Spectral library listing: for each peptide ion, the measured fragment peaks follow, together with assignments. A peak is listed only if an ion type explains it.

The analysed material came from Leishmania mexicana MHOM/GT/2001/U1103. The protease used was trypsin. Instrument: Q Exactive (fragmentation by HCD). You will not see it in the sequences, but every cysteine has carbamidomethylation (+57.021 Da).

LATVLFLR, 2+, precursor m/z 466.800
1) 183.11 9.9 = internal TV-H2O
2) 185.13 27.1 = b2
3) 185.16 4.5 = internal VL-CO
4) 201.12 19.3 = internal TV
5) 213.16 6.5 = internal VL
6) 233.16 19.5 = internal LF-CO
7) 261.16 21.0 = internal LF
8) 268.17 18.0 = b3-H2O
9) 271.18 22.6 = y2-NH3
10) 286.18 7.6 = b3
11) 288.20 12.1 = y2
12) 296.20 3.1 = internal TVL-H2O
13) 314.21 13.6 = internal TVL
14) 360.23 4.5 = internal VLF
15) 367.23 3.4 = b4-H2O
16) 374.24 2.5 = internal LFL
17) 385.25 3.2 = b4
18) 418.24 18.2 = y3-NH3
19) 435.27 38.0 = y3
20) 461.27 2.7 = internal TVLF
21) 531.33 8.4 = y4-NH3
22) 548.35 100.0 = y4
23) 647.42 38.4 = y5
24) 730.46 2.0 = y6-H2O
25) 748.47 73.7 = y6
26) 801.50 15.1 = y7-H2O
27) 819.51 37.3 = y7
Match probability: 0.99